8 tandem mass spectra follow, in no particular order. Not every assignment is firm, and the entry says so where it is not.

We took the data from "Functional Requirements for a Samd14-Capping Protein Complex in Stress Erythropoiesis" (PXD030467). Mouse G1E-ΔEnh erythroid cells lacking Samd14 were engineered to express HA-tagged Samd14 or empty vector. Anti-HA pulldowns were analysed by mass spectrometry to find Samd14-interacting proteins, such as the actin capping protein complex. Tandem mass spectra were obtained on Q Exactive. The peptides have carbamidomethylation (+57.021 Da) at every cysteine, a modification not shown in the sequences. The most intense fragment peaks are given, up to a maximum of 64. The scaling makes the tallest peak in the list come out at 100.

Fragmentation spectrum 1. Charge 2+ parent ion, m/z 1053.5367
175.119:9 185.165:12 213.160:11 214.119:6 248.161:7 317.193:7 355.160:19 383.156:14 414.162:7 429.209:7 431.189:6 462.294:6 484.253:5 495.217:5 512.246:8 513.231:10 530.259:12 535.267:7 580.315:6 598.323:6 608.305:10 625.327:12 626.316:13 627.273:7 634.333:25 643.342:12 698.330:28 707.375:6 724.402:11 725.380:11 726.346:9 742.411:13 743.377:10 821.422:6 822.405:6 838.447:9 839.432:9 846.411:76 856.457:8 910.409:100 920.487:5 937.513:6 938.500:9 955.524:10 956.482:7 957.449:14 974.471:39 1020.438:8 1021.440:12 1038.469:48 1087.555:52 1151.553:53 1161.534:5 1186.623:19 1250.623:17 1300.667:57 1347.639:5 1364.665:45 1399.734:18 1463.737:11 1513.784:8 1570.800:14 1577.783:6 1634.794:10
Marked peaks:
y(1) +R	175.119
y(3) +AA	317.193
y(5) +AM[+15.9949]	535.267
y(6) +Y	698.330
y(8) +PD	910.409
y(9) +Q	1038.469
y(10) +I	1151.553
y(11) +V	1250.623
y(12) +N	1364.665
y(13) +V	1463.737
y(14) +N	1577.783
y(15) +G	1634.794
b(2) +VL	213.160
b(7)	643.342
b(8) +V	742.411
b(9) +N	856.457
b(10) +V	955.524
y(6)-CH4SO	634.333
y(8)-CH4SO	846.411
y(9)-CH4SO	974.471
y(9)-NH3	1021.440
y(10)-CH4SO	1087.555
y(11)-CH4SO	1186.623
y(12)-CH4SO	1300.667
y(12)-NH3	1347.639
y(13)-CH4SO	1399.734
y(14)-CH4SO	1513.784
y(15)-CH4SO	1570.800
b(7)-H2O	625.327
b(7)-NH3	626.316
b(8)-H2O	724.402
b(8)-NH3	725.380
b(9)-H2O	838.447
b(9)-NH3	839.432
b(10)-H2O	937.513
b(10)-NH3	938.500
a(2)	185.165
internal-NV	214.119
What it could be: {"VLTGTGNVNVIQPDYAM[+15.9949]AAR": "very high, 99%"}
Chemical formula: C90H148N26O30S
Precursor error: +0.6 ppm
Cleavages seen: 13 of 19

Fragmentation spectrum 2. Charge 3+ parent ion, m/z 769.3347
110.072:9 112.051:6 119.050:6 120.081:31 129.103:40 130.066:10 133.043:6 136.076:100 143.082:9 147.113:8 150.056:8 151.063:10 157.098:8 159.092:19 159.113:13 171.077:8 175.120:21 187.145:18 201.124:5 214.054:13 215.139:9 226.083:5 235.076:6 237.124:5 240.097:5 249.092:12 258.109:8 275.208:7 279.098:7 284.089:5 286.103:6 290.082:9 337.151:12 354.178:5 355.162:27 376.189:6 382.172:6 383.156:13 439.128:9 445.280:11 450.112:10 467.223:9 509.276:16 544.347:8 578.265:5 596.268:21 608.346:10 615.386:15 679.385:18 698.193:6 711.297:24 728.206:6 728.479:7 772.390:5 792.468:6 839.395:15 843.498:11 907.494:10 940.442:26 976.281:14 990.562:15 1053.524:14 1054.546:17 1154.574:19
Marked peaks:
y(1) +K	147.113
y(2) +K	275.208
y(4) +SM[+15.9949]	509.276
y(5) +V	608.346
y(6) +A	679.385
y(7) +I	792.468
y(8) +D	907.494
b(2) +TM[+15.9949]	249.092
b(5) +CEC	698.193
b(7) +YD	976.281
y(1)-H2O	129.103
y(4)-CH4SO	445.280
y(5)-CH4SO	544.347
y(6)-CH4SO	615.386
y(7)-CH4SO	728.479
y(8)-CH4SO	843.498
y(9)-CH4SO	990.562
y(15)-H2O++	940.442
internal-LFD	376.189
internal-CYD	439.128
internal-CEC	450.112
immonium F	120.081
immonium C(cam)	133.043
immonium Y	136.076
What it could be: {"TM[+15.9949]CECYDYLFDIAVSM[+15.9949]KK": "very high, 99%"}
Chemical formula: C99H152N22O33S4
Precursor error: +2.1 ppm
Cleavages seen: 10 of 17

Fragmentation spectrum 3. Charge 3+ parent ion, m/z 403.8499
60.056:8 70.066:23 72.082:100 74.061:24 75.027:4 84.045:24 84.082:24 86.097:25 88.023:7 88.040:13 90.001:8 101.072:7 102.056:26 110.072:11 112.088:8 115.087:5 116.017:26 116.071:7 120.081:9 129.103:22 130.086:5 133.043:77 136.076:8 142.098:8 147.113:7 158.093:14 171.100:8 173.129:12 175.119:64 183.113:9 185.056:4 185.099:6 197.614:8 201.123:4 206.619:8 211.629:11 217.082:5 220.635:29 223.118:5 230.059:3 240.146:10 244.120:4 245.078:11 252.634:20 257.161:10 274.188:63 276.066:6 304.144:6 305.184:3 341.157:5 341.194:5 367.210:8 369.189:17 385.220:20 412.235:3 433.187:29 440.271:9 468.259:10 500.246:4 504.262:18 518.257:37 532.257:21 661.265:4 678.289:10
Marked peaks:
y(1) +R	175.119
y(2) +V	274.188
y(4) +DE	518.257
y(5) +C	678.289
b(2) +M[+15.9949]R	304.144
b(3) +E	433.187
b(4) +V	532.257
y(1)-NH3	158.093
y(2)-NH3	257.161
y(3)-H2O	385.220
y(4)-H2O	500.246
y(5)-NH3	661.265
b(2)-CH4SO	240.146
b(3)-CH4SO	369.189
b(4)-CH4SO	468.259
a(4)	504.262
immonium V	72.082
immonium E-H2O	84.045
immonium D	88.040
immonium E	102.056
immonium R-NH3	112.088
immonium C(cam)	133.043
What it could be: {"M[+15.9949]REVCDEVR": "very high, 99%"}
Chemical formula: C46H80N16O18S2
Precursor error: +0.1 ppm
Cleavages seen: 6 of 8

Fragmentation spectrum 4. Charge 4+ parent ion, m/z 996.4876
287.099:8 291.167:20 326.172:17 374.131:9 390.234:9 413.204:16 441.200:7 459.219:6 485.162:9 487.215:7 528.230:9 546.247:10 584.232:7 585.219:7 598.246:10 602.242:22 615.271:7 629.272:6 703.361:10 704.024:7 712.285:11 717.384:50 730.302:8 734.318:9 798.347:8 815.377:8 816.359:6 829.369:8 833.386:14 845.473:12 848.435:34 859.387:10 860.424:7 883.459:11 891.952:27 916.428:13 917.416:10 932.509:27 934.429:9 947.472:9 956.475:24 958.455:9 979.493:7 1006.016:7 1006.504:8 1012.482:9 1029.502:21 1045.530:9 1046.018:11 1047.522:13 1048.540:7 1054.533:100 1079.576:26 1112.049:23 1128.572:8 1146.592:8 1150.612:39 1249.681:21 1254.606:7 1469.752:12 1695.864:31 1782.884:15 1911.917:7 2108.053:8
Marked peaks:
y(3) +SGK	291.167
y(4) +V	390.234
y(7) +PTE	717.384
y(8) +K	845.473
y(9) +S	932.509
y(10) +F	1079.576
y(11) +A	1150.612
y(12) +V	1249.681
y(14) +GY	1469.752
y(16) +PE	1695.864
y(16)++	848.435
y(17) +S	1782.884
y(17)++	891.952
y(18) +E	1911.917
y(18)++	956.475
y(19)++ +V	1006.016
y(20) +P	2108.053
y(20)++	1054.533
y(20)+++	703.361
y(21)++ +D	1112.049
y(28)+++	979.493
b(7)	734.318
b(8) +V	833.386
b(9) +T	934.429
b(10) +I	1047.522
b(11) +V	1146.592
y(18)-H2O++	947.472
y(20)-H2O++	1045.530
y(20)-NH3++	1046.018
b(8)-H2O	815.377
b(8)-NH3	816.359
b(9)-H2O	916.428
b(9)-NH3	917.416
b(10)-H2O	1029.502
b(11)-H2O	1128.572
internal-N[+0.9840]GN	287.099
internal-LDP	326.172
internal-SN[+0.9840]GN	374.131
internal-PVES	413.204
internal-DPVE	441.200
y(19)++ isotope	1006.504
b(10) isotope	1048.540
What it could be: {"SSIGQNM[+15.9949]VTIVQSN[+0.9840]GNLDPVESPEGYVAFSKPTEVSGK": "low, 50%", "SSIGQNM[+15.9949]VTIVQSNGN[+0.9840]LDPVESPEGYVAFSKPTEVSGK": "low, 45%"}
The site of the modification is ambiguous.

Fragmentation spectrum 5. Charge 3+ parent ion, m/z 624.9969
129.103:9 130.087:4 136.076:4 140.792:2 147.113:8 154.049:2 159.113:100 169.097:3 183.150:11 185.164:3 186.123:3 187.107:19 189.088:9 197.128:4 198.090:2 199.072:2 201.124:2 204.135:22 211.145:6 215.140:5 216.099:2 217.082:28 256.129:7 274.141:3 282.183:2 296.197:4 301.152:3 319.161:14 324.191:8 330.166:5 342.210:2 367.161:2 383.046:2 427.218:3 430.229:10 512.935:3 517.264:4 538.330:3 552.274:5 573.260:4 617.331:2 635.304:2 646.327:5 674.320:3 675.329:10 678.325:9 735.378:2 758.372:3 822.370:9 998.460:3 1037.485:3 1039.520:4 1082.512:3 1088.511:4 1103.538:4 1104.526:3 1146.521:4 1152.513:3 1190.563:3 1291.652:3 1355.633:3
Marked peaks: no assignments
What it could be: unassigned

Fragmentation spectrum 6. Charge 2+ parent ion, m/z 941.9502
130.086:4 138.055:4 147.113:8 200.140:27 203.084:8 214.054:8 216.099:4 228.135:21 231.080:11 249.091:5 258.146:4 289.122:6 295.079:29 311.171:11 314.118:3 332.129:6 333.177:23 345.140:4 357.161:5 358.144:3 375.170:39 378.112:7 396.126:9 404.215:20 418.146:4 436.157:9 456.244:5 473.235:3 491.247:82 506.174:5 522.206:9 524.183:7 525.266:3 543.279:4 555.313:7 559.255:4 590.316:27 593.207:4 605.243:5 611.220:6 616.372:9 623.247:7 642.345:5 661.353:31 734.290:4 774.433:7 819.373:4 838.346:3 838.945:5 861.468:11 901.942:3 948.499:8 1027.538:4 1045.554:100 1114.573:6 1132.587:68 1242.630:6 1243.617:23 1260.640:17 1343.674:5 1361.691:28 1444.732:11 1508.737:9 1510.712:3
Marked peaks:
y(1) +K	147.113
y(3) +GE	333.177
y(4) +A	404.215
y(5) +S	491.247
y(6) +V	590.316
y(7) +A	661.353
y(8) +L	774.433
y(9) +S	861.468
y(10) +S	948.499
y(11) +P	1045.554
y(12) +S	1132.587
y(13) +Q	1260.640
y(14) +T	1361.691
y(15) +M[+15.9949]	1508.737
b(2) +NI	228.135
b(3) +M[+15.9949]	375.170
b(4) +M[+15.9949]	522.206
b(7) +TQS	838.346
y(1)-NH3	130.086
y(2)-H2O	258.146
y(5)-H2O	473.235
y(11)-H2O	1027.538
y(12)-H2O	1114.573
y(13)-H2O	1242.630
y(13)-NH3	1243.617
y(14)-H2O	1343.674
y(15)-CH4SO	1444.732
y(16)-H2O++	819.373
b(3)-CH4SO	311.171
b(3)-H2O	357.161
b(3)-NH3	358.144
b(5)-CH4SO	559.255
b(5)-H2O	605.243
b(6)-NH3	734.290
a(2)	200.140
internal-QS	216.099
internal-M[+15.9949]T-H2O	231.080
internal-M[+15.9949]T	249.091
internal-M[+15.9949]M[+15.9949]	295.079
internal-SAGE	345.140
internal-M[+15.9949]M[+15.9949]T-H2O	378.112
internal-M[+15.9949]M[+15.9949]T	396.126
internal-PSSLA	456.244
internal-M[+15.9949]M[+15.9949]TQ	524.183
internal-PSSLAV	555.313
What it could be: {"NIM[+15.9949]M[+15.9949]TQSPSSLAVSAGEK": "very high, 99%"}
Chemical formula: C76H131N21O30S2
Precursor error: +2.5 ppm
Cleavages seen: 15 of 17

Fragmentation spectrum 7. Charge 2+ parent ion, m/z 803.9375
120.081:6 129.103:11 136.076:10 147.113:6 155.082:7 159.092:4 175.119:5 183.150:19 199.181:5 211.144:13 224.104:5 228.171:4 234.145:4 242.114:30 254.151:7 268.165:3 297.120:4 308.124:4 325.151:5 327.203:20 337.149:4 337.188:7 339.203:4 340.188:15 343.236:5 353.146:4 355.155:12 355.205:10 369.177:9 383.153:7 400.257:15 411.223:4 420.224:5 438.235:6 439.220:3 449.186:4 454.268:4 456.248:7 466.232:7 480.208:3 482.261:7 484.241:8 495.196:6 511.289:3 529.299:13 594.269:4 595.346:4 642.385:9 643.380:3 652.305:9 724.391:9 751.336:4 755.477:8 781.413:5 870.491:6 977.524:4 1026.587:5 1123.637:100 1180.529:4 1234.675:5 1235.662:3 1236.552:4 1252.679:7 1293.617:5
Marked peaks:
y(1) +K	147.113
y(3) +PV	343.236
y(4) +G	400.257
y(5) +E	529.299
y(6) +I	642.385
y(7) +I	755.477
y(8) +D	870.491
y(10) +GV	1026.587
y(11) +P	1123.637
y(12) +Q[+0.9840]	1252.679
b(3) +SGP	242.114
b(5) +LQ[+0.9840]	484.241
y(1)-H2O	129.103
y(2)-H2O	228.171
y(5)-H2O	511.289
y(12)-H2O	1234.675
y(12)-NH3	1235.662
b(3)-H2O	224.104
b(4)-H2O	337.188
b(5)-H2O	466.232
a(5)	456.248
internal-GP	155.082
internal-PL-CO	183.150
internal-PL	211.144
internal-PGV	254.151
internal-GPL	268.165
internal-PLQ[+0.9840]	340.188
internal-PGVD	369.177
internal-PGVDI	482.261
internal-PGVDII	595.346
y(6) isotope	643.380
What it could be: {"SGPLQ[+0.9840]PGVDIIEGPVK": "very high, 99%"}
Chemical formula: C72H119N17O24
Precursor error: -0.6 ppm
Cleavages seen: 11 of 15

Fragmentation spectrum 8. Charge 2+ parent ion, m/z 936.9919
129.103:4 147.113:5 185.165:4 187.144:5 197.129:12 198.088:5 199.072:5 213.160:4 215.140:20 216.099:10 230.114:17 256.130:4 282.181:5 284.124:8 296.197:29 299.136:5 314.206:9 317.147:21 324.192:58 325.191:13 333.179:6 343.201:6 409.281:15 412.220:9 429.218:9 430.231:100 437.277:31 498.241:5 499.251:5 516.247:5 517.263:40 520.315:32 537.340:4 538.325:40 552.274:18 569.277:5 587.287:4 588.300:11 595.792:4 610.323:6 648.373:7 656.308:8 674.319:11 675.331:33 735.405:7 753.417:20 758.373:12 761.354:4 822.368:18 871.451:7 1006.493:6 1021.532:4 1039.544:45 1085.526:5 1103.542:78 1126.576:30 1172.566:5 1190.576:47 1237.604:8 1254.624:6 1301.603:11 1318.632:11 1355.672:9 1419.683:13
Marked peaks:
y(1) +K	147.113
y(3) +GE	333.179
y(4) +P	430.231
y(5) +S	517.263
y(6) +A	588.300
y(7) +S	675.331
y(8) +M[+15.9949]	822.368
y(10) +AI	1006.493
y(11) +P	1103.542
y(11)++	552.274
y(12) +S	1190.576
y(12)++	595.792
y(13) +Q	1318.632
y(14) +T	1419.683
y(1)-H2O	129.103
y(4)-H2O	412.220
y(5)-H2O	499.251
y(9)-CH4SO	871.451
y(11)-CH4SO	1039.544
y(11)-H2O	1085.526
y(12)-CH4SO	1126.576
y(12)-H2O	1172.566
y(13)-CH4SO	1254.624
y(13)-NH3	1301.603
y(14)-CH4SO	1355.672
y(15)-NH3++	758.373
b(3)-NH3	324.192
b(4)-NH3	437.277
b(5)-H2O	537.340
b(5)-NH3	538.325
b(7)-NH3	753.417
internal-IV-CO	185.165
internal-LT-CO	187.144
internal-LT-H2O	197.129
internal-QS-H2O	198.088
internal-IV	213.160
internal-LT	215.140
internal-QS	216.099
internal-TQ	230.114
internal-SPA	256.130
internal-PAI	282.181
internal-PGE	284.124
internal-VLT-H2O	296.197
internal-TQS-H2O	299.136
internal-VLT	314.206
internal-TQS	317.147
internal-LTQ-H2O	325.191
internal-LTQ	343.201
internal-PAIM[+15.9949]	429.218
internal-PAIM[+15.9949]S	516.247
internal-PAIM[+15.9949]SA	587.287
What it could be: {"QIVLTQSPAIM[+15.9949]SASPGEK": "very high, 99%"}
Chemical formula: C80H137N21O28S
Precursor error: +1.6 ppm
Cleavages seen: 12 of 17